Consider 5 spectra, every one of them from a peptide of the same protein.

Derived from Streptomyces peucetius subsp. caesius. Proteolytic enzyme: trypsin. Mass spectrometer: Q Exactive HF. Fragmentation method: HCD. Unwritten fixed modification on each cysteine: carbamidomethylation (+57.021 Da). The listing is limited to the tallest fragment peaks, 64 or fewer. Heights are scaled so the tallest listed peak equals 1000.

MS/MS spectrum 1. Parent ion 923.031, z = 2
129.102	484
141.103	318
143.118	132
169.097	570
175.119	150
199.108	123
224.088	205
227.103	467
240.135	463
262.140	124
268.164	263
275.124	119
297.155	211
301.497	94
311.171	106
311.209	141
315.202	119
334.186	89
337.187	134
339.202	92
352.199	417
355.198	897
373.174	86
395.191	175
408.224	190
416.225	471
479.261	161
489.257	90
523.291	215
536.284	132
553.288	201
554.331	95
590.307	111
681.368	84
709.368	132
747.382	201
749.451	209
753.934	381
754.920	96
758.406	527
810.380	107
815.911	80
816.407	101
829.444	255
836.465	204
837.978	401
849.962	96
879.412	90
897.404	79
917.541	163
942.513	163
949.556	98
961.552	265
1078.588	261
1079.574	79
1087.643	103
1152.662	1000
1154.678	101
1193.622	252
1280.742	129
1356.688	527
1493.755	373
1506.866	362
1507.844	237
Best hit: GLPAPEKPLLAPAAKEDK (prob. 0.99)
Fragment annotation:
262.140 y2+ +DK
590.307 y5+ +AKE
758.406 y7+ +PA
829.444 y8+ +A
942.513 y9+ +L
1152.662 y11+ +PL
1280.742 y12+ +K
1506.866 y14+ +PE
753.934 y14++
837.978 y16++ +PA
268.164 b3+ +GLP
339.202 b4+ +A
1087.643 b11+
849.962 b17++
129.102 y1-H2O+
373.174 y3-H2O+
143.118 a2+
311.209 a4+
240.135 APA internal
311.171 APAA internal
337.187 PEK-H2O internal
355.198 PEK internal
395.191 PAPE internal
523.291 PAPEK internal
Apparently also in the isolation window: TLHHYDEIGLLHPSGR, charge 2, m/z 922.98; its peaks: y1+ 175.119, b3+ 352.199, y4+ 416.225, b4+ 489.257, y5+ 553.288, y9+ 949.556, y11+ 1193.622, y12+ 1356.688, y13+ 1493.755

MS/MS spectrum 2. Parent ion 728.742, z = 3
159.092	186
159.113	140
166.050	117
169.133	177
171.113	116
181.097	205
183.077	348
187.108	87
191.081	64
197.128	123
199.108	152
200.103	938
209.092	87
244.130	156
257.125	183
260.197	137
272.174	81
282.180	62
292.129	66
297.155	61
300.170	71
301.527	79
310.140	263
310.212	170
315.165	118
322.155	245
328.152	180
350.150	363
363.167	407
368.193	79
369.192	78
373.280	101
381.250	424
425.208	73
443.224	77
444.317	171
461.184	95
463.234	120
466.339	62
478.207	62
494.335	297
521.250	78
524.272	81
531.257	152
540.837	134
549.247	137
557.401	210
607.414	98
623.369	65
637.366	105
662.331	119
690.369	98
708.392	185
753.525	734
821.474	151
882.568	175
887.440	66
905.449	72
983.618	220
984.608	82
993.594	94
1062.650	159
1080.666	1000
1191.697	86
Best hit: AQYWLSVGAQPTEPVLAILK (prob. 0.99)
Fragment annotation:
260.197 y2+ +LK
373.280 y3+ +I
444.317 y4+ +A
557.401 y5+ +L
753.525 y7+ +PV
882.568 y8+ +E
983.618 y9+ +T
1080.666 y10+ +P
540.837 y10++
200.103 b2+ +AQ
363.167 b3+ +Y
549.247 b4+ +W
662.331 b5+ +L
905.449 b8+ +SVG
1062.650 y10-H2O+
1191.697 y11-NH3+
183.077 b2-NH3+
887.440 b8-H2O+
521.250 a4+
159.113 SV-CO internal
169.133 PV-CO internal
171.113 PT-CO internal
181.097 PT-H2O internal
187.108 SV internal
197.128 PV internal
199.108 PT internal
244.130 SVG internal
257.125 GAQ internal
272.174 WL-CO internal
292.129 QY internal
297.155 AQP internal
300.170 WL internal
310.140 PTE-H2O internal
310.212 PVL internal
315.165 SVGA internal
322.155 YW-CO internal
328.152 PTE internal
350.150 YW internal
381.250 PVLA internal
463.234 YWL internal
478.207 QYW internal
494.335 PVLAI internal
524.272 PTEPV internal
607.414 PVLAIL internal
159.092 immonium W

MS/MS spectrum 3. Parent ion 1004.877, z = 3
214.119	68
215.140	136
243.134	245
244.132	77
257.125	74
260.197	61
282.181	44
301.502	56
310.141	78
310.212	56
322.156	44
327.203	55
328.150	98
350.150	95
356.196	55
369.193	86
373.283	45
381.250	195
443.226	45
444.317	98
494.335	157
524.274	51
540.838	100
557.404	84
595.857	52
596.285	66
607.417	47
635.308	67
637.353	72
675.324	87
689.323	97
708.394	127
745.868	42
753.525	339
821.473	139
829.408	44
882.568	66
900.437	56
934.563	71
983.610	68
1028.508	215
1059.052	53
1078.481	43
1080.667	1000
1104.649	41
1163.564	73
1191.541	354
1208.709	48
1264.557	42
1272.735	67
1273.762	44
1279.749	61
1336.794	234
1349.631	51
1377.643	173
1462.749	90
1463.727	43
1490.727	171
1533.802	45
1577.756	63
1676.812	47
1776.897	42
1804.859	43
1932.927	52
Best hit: IEVDSERAQYWLSVGAQPTEPVLAILK (prob. 0.99)
Fragment annotation:
260.197 y2+ +LK
373.283 y3+ +I
444.317 y4+ +A
557.404 y5+ +L
753.525 y7+ +PV
882.568 y8+ +E
983.610 y9+ +T
1080.667 y10+ +P
540.838 y10++
1208.709 y11+ +Q
1279.749 y12+ +A
1336.794 y13+ +G
243.134 b2+ +IE
829.408 b7+
900.437 b8+ +A
1028.508 b9+ +Q
1191.541 b10+ +Y
596.285 b10++
1377.643 b11+ +W
689.323 b11++
1490.727 b12+ +L
745.868 b12++
1577.756 b13+ +S
1676.812 b14+ +V
1804.859 b16+ +GA
1932.927 b17+ +Q
595.857 y11-H2O++
215.140 a2+
1163.564 a10+
1776.897 a16+
257.125 GAQ internal
310.141 PTE-H2O internal
310.212 PVL internal
322.156 YW-CO internal
328.150 PTE internal
350.150 YW internal
356.196 VGAQ internal
381.250 PVLA internal
494.335 PVLAI internal
524.274 PTEPV internal
607.417 PVLAIL internal
637.353 PTEPVL internal

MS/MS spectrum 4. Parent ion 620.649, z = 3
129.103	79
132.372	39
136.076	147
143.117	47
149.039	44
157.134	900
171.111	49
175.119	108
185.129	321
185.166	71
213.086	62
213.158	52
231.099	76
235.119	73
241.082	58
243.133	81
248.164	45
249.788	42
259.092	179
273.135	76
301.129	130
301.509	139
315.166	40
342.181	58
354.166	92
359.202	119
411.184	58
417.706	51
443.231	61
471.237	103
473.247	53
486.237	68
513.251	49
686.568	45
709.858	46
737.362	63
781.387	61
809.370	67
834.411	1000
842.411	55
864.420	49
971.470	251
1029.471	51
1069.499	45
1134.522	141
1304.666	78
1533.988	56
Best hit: AIEEIGLYHPTYNPSR (prob. 0.99)
Fragment annotation:
175.119 y1+ +R
359.202 y3+ +PS
473.247 y4+ +N
737.362 y6+ +TY
834.411 y7+ +P
417.706 y7++
971.470 y8+ +H
486.237 y8++
1134.522 y9+ +Y
185.129 b2+ +AI
342.181 y3-NH3+
157.134 a2+
143.117 IG-CO internal
171.111 IG internal
231.099 EE-CO internal
235.119 HP internal
241.082 EE-H2O internal
243.133 IE internal
259.092 EE internal
273.135 YH-CO internal
301.129 YH internal
471.237 GLYH internal
136.076 immonium Y

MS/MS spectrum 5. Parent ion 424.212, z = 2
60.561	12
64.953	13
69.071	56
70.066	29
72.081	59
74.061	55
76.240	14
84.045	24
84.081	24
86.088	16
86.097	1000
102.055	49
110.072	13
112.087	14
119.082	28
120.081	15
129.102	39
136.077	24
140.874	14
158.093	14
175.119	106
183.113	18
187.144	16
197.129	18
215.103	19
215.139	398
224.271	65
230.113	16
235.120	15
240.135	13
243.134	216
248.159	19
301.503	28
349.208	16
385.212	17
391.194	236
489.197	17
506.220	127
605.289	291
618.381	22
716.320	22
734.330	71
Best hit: IEVDSER (prob. 0.99)
Fragment annotation:
175.119 y1+ +R
391.194 y3+ +SE
506.220 y4+ +D
605.289 y5+ +V
734.330 y6+ +E
243.134 b2+ +IE
158.093 y1-NH3+
489.197 y4-NH3+
716.320 y6-H2O+
215.139 a2+
215.103 VD internal
72.081 immonium V
84.045 immonium E-H2O
86.097 immonium L/I
102.055 immonium E
112.087 immonium R-NH3

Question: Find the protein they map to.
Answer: Small ribosomal subunit protein bS16 (rpsP, A0ABY6ICD4).

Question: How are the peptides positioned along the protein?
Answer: AIEEIGLYHPTYNPSR (33-48), IEVDSER (49-55), IEVDSERAQYWLSVGAQPTEPVLAILK (49-75), AQYWLSVGAQPTEPVLAILK (56-75), GLPAPEKPLLAPAAKEDK (85-102).

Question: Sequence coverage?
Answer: The coverage comes to 61 of 149 residues, or 41%.